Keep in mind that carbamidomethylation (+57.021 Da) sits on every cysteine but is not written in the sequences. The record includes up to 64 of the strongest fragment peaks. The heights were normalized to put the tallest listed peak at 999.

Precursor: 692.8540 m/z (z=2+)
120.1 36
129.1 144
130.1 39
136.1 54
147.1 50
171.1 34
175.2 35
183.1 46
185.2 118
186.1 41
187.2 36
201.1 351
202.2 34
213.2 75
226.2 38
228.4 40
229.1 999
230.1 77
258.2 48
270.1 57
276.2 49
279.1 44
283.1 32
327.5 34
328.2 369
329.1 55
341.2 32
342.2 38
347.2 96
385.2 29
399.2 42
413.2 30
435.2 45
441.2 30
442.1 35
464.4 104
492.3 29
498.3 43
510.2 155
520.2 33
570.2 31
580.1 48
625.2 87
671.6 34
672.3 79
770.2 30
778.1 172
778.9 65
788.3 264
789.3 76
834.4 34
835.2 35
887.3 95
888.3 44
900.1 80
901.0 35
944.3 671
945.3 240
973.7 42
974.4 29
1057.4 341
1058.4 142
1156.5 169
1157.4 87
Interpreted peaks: 147.1: y1 | 276.2: y2 | 347.2: y3 | 510.2: y4 | 625.2: y5 | 788.3: y6 | 887.3: y7 | 944.3: y8 | 1057.4: y9 | 1156.5: y10 | 229.1: b2 | 328.2: b3 | 441.2: b4 | 498.3: b5 | 129.1: y1-H2O | 258.2: y2-H2O | 492.3: y4-H2O | 770.2: y6-H2O | 201.1: a2 | 413.2: a4 | 136.1: immonium Y | 789.3: y6 M+1 | 888.3: y7 M+1 | 945.3: y8 M+1 | 1058.4: y9 M+1 | 1157.4: y10 M+1
ID: VEVLGVYDYAEK
P(correct): 99%
Mods: none
Precursor error: +0.9 ppm
Explained intensity: 71%
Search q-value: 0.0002
Protein match: Relative of woc, isoform C (row, A0A0B4KER0)
Location: 416-427
Order not fixed by the main ion series: V1-E2

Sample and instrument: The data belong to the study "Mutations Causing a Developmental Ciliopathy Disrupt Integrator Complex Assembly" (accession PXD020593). Species listed for the study: Drosophila melanogaster and Homo sapiens. Digested with trypsin. MS used: Orbitrap Fusion. Fragments were measured at unit resolution, so match them within 0.5 m/z.